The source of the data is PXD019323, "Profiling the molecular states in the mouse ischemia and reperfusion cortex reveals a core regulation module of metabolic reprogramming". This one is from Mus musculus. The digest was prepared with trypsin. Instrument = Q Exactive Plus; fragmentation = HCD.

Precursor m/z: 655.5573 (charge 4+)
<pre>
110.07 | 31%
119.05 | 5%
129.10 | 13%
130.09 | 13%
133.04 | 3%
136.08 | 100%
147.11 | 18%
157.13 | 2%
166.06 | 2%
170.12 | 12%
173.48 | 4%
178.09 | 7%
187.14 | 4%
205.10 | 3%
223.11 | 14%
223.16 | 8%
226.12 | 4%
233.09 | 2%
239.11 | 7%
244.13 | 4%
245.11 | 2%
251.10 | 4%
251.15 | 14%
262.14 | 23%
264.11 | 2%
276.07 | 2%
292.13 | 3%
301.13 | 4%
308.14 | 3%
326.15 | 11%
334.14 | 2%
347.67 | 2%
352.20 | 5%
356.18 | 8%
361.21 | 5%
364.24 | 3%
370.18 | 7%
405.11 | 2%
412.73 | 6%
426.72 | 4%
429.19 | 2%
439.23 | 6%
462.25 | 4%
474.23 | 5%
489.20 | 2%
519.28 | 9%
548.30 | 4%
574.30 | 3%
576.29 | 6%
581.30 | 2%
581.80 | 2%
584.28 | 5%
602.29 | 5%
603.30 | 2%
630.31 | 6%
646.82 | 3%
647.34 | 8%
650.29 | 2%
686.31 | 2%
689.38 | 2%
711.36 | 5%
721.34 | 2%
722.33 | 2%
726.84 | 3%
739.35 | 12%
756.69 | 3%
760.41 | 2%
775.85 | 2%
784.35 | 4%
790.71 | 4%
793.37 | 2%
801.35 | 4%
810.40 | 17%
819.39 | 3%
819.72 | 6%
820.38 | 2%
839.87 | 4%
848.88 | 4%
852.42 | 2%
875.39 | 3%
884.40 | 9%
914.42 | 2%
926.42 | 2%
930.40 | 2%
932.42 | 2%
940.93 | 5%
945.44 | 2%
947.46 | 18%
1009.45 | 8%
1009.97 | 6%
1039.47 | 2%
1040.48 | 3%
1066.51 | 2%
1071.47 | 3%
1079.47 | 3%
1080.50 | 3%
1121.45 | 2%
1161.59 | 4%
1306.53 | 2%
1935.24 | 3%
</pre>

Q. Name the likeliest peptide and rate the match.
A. YSTHLHLAEDC[+57.0215]MK[+86.0368]HYQGTVDK - highly likely

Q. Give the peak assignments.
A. 147.11 -> y1; 262.14 -> y2; 361.21 -> y3; 462.25 -> y4; 519.28 -> y5; 647.34 -> y6; 810.40 -> y7; 947.46 -> y8; 474.23 -> y8^2+; 1161.59 -> y9; 581.30 -> y9^2+; 646.82 -> y10^2+; 726.84 -> y11^2+; 784.35 -> y12^2+; 848.88 -> y13^2+; 884.40 -> y14^2+; 940.93 -> y15^2+; 1009.45 -> y16^2+; 756.69 -> y18^3+; 819.39 -> y20^3+; 251.10 -> b2; 489.20 -> b4; 245.11 -> b4^2+; 602.29 -> b5; 739.35 -> b6; 370.18 -> b6^2+; 852.42 -> b7; 426.72 -> b7^2+; 584.28 -> b10^2+; 1079.47 -> b17^2+; 129.10 -> y1-H2O; 130.09 -> y1-NH3; 244.13 -> y2-H2O; 630.31 -> y6-NH3; 793.37 -> y7-NH3; 775.85 -> y12-NH3^2+; 839.87 -> y13-H2O^2+; 875.39 -> y14-H2O^2+; 932.42 -> y15-NH3^2+; 233.09 -> b2-H2O; 334.14 -> b3-H2O; 721.34 -> b6-H2O; 223.11 -> a2; 574.30 -> a5; 711.36 -> a6; 223.16 -> HL-CO internal; 239.11 -> TH internal; 251.15 -> HL internal; 276.07 -> DC[+57.0215] internal; 292.13 -> YQ internal; 301.13 -> HY internal; 308.14 -> STH-H2O internal; 326.15 -> STH internal; 352.20 -> K[+86.0368]H internal; 364.24 -> LHL internal; 405.11 -> EDC[+57.0215] internal; 439.23 -> STHL internal; 110.07 -> imm H; 133.04 -> imm C(cam); 136.08 -> imm Y; 581.80 -> y9^2+ iso1

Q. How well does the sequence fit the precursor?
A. +4.1 ppm, based on a calculated m/z of 655.5546.